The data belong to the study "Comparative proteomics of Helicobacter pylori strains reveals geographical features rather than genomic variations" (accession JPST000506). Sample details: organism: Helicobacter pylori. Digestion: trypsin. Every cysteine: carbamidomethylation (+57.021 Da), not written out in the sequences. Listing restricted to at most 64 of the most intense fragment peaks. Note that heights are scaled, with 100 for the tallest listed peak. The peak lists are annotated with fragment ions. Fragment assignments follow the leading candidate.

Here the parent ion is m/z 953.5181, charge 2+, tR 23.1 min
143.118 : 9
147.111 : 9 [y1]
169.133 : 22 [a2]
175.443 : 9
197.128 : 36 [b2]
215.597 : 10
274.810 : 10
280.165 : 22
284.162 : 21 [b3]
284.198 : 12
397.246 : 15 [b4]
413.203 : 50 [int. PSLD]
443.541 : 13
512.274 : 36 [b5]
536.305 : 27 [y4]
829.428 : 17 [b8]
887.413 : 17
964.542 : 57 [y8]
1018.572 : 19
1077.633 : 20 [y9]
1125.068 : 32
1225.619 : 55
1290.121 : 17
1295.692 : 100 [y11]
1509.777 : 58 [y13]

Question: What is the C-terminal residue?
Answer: K (lysine).

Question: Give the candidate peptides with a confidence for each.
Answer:
1. VPSLDVSMIDLSLFLEK | confident, 99%

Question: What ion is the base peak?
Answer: Ion y11 is the peak at m/z 1295.692: the last 11 residues (SMIDLSLFLEK), charge 1+.

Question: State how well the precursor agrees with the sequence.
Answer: The theoretical m/z is 953.5157, which gives an error of +2.5 ppm.